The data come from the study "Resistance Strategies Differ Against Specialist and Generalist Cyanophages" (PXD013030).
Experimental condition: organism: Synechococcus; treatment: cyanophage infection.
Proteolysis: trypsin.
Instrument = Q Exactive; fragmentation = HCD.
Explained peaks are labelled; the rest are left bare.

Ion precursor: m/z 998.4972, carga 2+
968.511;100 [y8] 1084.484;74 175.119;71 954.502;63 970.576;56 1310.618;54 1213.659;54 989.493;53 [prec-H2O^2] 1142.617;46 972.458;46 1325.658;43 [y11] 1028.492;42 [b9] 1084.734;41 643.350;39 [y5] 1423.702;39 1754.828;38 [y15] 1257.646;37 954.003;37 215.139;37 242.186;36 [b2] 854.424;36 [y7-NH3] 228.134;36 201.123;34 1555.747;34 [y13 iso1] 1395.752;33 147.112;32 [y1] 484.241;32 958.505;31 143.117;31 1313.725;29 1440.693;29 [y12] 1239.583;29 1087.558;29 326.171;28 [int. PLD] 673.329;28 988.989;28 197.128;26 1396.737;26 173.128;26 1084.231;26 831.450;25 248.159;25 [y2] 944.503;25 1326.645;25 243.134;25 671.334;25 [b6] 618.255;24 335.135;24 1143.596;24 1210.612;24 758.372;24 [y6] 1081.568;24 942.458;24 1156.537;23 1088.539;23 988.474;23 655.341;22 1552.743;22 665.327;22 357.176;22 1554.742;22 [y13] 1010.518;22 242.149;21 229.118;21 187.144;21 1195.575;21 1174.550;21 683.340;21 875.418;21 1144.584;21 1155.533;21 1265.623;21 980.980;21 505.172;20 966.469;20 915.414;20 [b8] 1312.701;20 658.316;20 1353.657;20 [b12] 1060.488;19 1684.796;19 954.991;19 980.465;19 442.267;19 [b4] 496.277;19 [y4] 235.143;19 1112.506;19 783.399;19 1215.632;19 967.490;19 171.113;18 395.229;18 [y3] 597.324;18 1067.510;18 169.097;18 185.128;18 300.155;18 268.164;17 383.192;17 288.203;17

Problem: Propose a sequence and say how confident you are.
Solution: {"LKAENN(deam)DELPLDFTFTK": "confident"}

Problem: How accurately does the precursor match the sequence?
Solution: The error is -1.9 ppm, given a calculated m/z of 998.4991.